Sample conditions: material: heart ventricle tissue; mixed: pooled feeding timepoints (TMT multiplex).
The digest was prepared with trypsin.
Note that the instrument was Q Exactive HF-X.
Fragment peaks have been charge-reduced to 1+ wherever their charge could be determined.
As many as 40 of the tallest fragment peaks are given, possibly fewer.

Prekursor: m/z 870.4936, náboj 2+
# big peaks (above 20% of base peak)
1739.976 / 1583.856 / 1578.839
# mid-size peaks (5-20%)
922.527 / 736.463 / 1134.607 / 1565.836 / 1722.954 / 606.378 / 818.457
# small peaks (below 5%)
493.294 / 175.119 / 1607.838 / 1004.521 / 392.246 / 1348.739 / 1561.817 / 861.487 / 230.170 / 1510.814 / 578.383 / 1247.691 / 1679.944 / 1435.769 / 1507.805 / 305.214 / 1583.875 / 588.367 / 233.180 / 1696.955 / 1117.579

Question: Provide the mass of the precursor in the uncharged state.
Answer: The value is 1738.973 Da, the product of (m/z − 1.00728) and 2.

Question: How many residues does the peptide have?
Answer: Residues: 10.

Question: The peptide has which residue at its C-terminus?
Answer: R, arginine.

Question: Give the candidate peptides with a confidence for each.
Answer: [+304.2071]-STLPDADK[+304.2071]ER, probability 0.99

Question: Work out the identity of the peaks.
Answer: 175.119 y1+ | 736.463 y3+ | 922.527 y5+ | 1134.607 y7+ | 1247.691 y8+ | 1348.739 y9+ | 392.246 b1+ | 493.294 b2+ | 606.378 b3+ | 818.457 b5+ | 1004.521 b7+ | 1117.579 y7-NH3+ | 588.367 b3-H2O+ | 578.383 a3+ | 861.487 parent-H2O++ | 1739.976 parent+ | 305.214 intact tag

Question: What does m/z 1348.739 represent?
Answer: m/z 1348.739, ion y9+, the last 9 residues (TLPDADKER), charge 1+.

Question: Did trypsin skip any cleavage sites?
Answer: After K8; 1 in total.